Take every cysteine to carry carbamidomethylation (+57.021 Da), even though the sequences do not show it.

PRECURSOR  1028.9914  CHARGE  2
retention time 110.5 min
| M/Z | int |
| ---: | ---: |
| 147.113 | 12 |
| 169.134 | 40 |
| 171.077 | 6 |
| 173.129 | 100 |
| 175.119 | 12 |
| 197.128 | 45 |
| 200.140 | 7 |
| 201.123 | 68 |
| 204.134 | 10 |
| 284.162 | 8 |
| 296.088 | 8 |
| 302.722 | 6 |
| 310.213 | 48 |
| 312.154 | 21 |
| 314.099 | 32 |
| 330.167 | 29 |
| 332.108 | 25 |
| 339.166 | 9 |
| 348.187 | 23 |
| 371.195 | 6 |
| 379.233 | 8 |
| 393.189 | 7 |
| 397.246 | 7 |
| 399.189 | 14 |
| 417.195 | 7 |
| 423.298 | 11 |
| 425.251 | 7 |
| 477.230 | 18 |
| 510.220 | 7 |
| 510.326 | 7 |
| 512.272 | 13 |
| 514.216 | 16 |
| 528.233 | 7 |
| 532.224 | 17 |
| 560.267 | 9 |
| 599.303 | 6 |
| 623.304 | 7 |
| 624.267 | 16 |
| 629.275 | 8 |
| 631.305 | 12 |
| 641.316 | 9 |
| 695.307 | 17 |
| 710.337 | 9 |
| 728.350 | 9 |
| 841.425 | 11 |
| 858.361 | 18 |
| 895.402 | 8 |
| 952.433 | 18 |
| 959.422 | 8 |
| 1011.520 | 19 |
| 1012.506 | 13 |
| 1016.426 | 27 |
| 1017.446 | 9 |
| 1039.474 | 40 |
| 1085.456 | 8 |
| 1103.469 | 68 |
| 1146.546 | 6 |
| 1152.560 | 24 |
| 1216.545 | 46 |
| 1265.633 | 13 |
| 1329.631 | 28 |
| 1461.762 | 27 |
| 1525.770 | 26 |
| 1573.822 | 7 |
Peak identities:
y1+: 147.113
y2+: 204.134
y4+: 348.187
y5+: 477.230
y6+: 624.267
y7+: 695.307
y8+: 858.361
y9+: 959.422
y10+: 1016.426
y11+: 1103.469
y12+: 1216.545
y13+: 1329.631
y15+: 1525.770
b2+: 201.123
b3+: 330.167
b4+: 417.195
b5+: 532.224
b6+: 629.275
b7+: 728.350
b8+: 841.425
y6-CH4SO+: 560.267
y7-CH4SO+: 631.305
y10-CH4SO+: 952.433
y11-CH4SO+: 1039.474
y11-H2O+: 1085.456
y12-CH4SO+: 1152.560
y13-CH4SO+: 1265.633
y15-CH4SO+: 1461.762
b3-H2O+: 312.154
b4-H2O+: 399.189
b5-H2O+: 514.216
b7-H2O+: 710.337
a2+: 173.129
int(PV-CO): 169.134
int(PV): 197.128
int(PVL): 310.213
int(ESD-H2O): 314.099
int(ESD): 332.108
int(PVLL): 423.298
int(PVLLS): 510.326
Sequence: SIESDPVLLSGTYAM(ox)EGSGK
Certainty: 0.99
Other candidates: -
PTMs: oxidation on M15
Chemical formula: C87H141N21O34S
Calculated mass: 2055.9671 Da
Precursor mass error: +0.6 ppm
Protein: Plasma membrane calcium-transporting ATPase mca-1 (mca-1, G5EFR6)
Position in protein: 282-301
Observed mass: 2055.968 Da

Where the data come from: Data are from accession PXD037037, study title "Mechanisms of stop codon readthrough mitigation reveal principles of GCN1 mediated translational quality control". Species listed for the study: Caenorhabditis elegans and Homo sapiens. Proteolysis: trypsin. The mass spectrometer used was Q Exactive HF, with HCD as the fragmentation method.